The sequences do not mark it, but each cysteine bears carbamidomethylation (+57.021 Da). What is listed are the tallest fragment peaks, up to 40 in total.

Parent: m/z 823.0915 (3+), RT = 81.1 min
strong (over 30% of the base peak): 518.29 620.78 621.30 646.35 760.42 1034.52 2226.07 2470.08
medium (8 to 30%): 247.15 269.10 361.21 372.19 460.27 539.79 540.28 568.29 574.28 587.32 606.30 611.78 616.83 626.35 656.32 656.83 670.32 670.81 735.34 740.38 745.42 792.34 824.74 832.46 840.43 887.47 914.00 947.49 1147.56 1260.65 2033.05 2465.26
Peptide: FQLHVPNLEELCQVLESGLNK
ID confidence: 0.90
PTMs: only the fixed ones | Molecular formula: C109H175N29O34S | Intensity explained: 17% | Precursor neutral mass: 2466.253 Da | Order taken from the database: F1-E9, C12-V14, L15-E16, S17-K21
Annotated peaks:
  518.29 y5
  760.42 y7
  1147.56 y10
  574.28 y10 2+
  1260.65 y11
  539.79 b9 2+
  372.19 b3-NH3

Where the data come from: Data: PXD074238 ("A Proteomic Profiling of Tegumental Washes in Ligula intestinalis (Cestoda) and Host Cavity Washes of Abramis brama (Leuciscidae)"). Sample details: extract: PBS wash with protease inhibitors. Cleavage enzyme: trypsin. These spectra were measured on timsTOF Pro.